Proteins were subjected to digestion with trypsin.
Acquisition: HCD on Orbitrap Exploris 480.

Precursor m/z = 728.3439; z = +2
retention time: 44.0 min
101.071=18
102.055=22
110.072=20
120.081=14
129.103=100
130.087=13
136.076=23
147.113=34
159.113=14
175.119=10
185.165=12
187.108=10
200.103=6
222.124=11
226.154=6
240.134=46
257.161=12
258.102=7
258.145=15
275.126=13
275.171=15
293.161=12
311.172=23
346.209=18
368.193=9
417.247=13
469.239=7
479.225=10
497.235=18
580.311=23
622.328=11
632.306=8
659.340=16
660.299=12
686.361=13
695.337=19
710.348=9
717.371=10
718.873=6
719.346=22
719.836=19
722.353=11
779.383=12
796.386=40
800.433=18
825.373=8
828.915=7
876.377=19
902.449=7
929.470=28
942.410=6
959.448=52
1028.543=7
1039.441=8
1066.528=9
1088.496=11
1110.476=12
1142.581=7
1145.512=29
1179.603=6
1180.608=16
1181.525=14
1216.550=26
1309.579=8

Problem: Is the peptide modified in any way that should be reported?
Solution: Yes, cyclisation to pyroglutamate on the N-terminus.

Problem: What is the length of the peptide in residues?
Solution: It contains 13 residues.

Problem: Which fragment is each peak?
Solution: 147.113 -> y1 | 275.171 -> y2 | 346.209 -> y3 | 417.247 -> y4 | 580.311 -> y5 | 695.337 -> y6 | 796.386 -> y7 | 959.448 -> y8 | 1088.496 -> y9 | 1145.512 -> y10 | 1216.550 -> y11 | 240.134 -> b2 | 311.172 -> b3 | 368.193 -> b4 | 497.235 -> b5 | 660.299 -> b6 | 876.377 -> b8 | 1039.441 -> b9 | 1110.476 -> b10 | 1309.579 -> b12 | 129.103 -> y1-18 | 130.087 -> y1-17 | 257.161 -> y2-18 | 258.145 -> y2-17 | 222.124 -> b2-18 | 293.161 -> b3-18 | 479.225 -> b5-18 | 469.239 -> a5 | 632.306 -> a6 | 719.836 -> precursor-17^2 | 200.103 -> AQ internal | 101.071 -> imm(Q) | 102.055 -> imm(E) | 136.076 -> imm(Y)

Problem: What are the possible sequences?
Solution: [Gln->pyro-Glu]-QKAGEYTDYAAQK [99%]

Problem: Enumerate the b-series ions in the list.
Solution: b2, b3, b4, b5, b6, b8, b9, b10 and b12.

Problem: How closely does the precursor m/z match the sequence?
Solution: Error in ppm: +3.8 (calculated m/z 728.3412).

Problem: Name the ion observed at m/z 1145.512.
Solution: The ion y10 accounts for m/z 1145.512: the last 10 residues (GEYTDYAAQK), charge 1+.

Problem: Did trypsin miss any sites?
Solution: 1, C-terminal to K2.